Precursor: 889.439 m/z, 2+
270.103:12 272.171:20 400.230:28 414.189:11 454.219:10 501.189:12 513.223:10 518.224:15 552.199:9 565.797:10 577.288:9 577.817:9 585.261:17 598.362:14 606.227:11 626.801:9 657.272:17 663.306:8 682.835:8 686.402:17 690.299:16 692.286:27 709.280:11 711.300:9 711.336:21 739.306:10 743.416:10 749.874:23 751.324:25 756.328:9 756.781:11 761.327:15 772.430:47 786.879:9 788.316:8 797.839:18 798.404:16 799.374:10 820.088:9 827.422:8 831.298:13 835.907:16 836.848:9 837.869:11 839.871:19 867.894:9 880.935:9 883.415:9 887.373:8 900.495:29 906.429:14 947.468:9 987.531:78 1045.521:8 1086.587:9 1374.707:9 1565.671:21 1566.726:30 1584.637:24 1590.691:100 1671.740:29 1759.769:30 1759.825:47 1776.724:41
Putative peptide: STSQNSSVSQSSVVQPR, 0.99
Modifications: none; Calculated monoisotopic mass: 1776.8602 Da; Share of listed intensity explained: 27%; Backbone bonds with an ion: 9 of 16
Annotated peaks:
987.531 → y9
772.430 → y7
900.495 → y8
400.230 → y3
692.286 → b7
272.171 → y2
518.224 → b5
598.362 → y5
501.189 → b5-NH3
786.879 → y15-NH3(2+)
1086.587 → y10
1374.707 → y13
880.935 → precursor-NH3(2+)

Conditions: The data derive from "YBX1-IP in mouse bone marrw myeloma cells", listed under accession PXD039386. Sampled organism(s): Mus musculus. Experimental condition: material: bone marrow myeloma cells; treatment: immunoprecipitation with anti-YBX1 antibody; extract: YBX1 immunoprecipitate, in-gel trypsin digest. Enzymatic digestion was performed using trypsin. These are CID spectra acquired on Q Exactive HF.